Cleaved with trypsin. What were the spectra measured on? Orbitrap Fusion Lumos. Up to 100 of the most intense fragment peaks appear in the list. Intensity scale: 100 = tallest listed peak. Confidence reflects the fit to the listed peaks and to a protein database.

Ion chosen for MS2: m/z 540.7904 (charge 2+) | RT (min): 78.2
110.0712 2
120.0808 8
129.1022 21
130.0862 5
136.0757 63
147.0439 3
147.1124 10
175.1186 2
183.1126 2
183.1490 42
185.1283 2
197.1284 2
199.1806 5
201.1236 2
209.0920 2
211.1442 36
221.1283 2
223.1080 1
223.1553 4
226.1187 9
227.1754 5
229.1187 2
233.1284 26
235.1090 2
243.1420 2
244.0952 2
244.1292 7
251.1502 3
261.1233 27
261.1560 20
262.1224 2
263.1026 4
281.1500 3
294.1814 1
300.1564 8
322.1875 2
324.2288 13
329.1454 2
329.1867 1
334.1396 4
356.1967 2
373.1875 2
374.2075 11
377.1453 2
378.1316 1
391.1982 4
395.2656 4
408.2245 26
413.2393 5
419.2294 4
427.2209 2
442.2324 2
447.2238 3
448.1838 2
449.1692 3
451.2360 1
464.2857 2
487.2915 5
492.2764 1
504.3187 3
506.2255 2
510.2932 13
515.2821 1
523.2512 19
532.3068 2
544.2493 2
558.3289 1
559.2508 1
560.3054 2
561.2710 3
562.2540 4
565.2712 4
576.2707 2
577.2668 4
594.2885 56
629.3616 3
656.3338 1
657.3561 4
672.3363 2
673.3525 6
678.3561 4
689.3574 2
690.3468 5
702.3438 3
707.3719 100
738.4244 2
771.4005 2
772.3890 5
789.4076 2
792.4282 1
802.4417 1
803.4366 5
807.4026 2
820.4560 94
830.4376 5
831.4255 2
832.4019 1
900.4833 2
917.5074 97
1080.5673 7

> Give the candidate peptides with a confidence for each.
YPLLADFNK, firm, 99%

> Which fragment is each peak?
immonium F = 120.0808 | y1-H2O = 129.1022 | y1-NH3 = 130.0862 | immonium Y = 136.0757 | y1 = 147.1124 | internal-PL-CO = 183.1490 | internal-LA = 185.1283 | internal-LL-CO = 199.1806 | internal-PL = 211.1442 | internal-LL = 227.1754 | a2 = 233.1284 | internal-DF-CO = 235.1090 | y2-NH3 = 244.1292 | b2 = 261.1233 | y2 = 261.1560 | internal-DF = 263.1026 | internal-LAD = 300.1564 | internal-PLL = 324.2288 | internal-ADF = 334.1396 | b3-H2O = 356.1967 | b3 = 374.2075 | internal-DFN = 377.1453 | y3-NH3 = 391.1982 | internal-PLLA = 395.2656 | y3 = 408.2245 | internal-LLAD = 413.2393 | internal-LADF = 447.2238 | internal-ADFN = 448.1838 | b4 = 487.2915 | y4-NH3 = 506.2255 | internal-PLLAD = 510.2932 | y4 = 523.2512 | b5 = 558.3289 | y5-NH3 = 577.2668 | y5 = 594.2885 | internal-PLLADF = 657.3561 | b6 = 673.3525 | y6-H2O = 689.3574 | y6-NH3 = 690.3468 | y6 = 707.3719 | y7-H2O = 802.4417 | y7-NH3 = 803.4366 | y7 = 820.4560 | y8-NH3 = 900.4833 | y8 = 917.5074 | parent = 1080.5673